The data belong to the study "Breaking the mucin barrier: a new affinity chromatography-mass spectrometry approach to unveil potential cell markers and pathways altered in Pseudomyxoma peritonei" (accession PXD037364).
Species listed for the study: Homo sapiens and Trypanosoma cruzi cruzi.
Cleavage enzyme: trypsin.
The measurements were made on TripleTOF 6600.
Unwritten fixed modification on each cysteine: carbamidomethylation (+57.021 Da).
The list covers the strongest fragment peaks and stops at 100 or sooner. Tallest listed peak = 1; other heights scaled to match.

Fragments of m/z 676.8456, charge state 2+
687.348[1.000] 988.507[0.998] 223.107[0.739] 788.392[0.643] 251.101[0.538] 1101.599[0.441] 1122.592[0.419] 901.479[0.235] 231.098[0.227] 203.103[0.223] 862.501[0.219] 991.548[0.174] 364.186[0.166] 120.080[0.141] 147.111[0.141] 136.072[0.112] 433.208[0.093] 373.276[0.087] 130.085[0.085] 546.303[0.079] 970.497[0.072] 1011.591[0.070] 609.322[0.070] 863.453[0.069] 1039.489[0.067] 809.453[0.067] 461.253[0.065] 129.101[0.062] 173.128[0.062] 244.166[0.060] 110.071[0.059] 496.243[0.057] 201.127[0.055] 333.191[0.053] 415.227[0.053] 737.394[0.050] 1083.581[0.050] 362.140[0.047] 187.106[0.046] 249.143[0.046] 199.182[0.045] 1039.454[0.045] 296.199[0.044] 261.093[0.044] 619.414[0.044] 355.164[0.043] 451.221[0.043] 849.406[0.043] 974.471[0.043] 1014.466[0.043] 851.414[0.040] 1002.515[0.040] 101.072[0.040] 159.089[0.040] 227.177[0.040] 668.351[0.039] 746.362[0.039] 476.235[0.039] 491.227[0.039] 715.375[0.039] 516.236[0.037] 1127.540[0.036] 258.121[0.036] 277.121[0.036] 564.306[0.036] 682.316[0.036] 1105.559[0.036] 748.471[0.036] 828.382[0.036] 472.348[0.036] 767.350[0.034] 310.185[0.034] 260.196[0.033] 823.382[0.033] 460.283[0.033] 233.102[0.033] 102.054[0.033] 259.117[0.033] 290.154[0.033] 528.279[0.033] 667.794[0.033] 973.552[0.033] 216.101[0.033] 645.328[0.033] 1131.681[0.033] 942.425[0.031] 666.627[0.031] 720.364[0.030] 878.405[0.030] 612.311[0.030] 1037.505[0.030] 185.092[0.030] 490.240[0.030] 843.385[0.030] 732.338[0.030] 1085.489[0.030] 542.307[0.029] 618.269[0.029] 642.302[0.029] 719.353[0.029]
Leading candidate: TEMENEFVLIK - 99%
Modifications: none | Elemental formula: C60H97N13O20S | Precursor error: +5.4 ppm | Share of listed intensity explained: 21% | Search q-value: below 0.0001 | Source protein: Keratin, type II cytoskeletal 8 (KRT8, P05787) | Location: 187-197 | Organism: Homo sapiens | Observed mass: 1351.677 Da
Ions assigned: 1122.592 y9+, 231.098 b2+, 203.103 a2+, 862.501 y7+, 991.548 y8+, 120.080 immonium F, 147.111 y1+, 373.276 y3+, 130.085 y1-NH3+, 129.101 y1-H2O+, 362.140 b3+, 619.414 y5+, 1105.559 y9-NH3+, 748.471 y6+, 472.348 y4+, 260.196 y2+, 102.054 immonium E, 973.552 y8-H2O+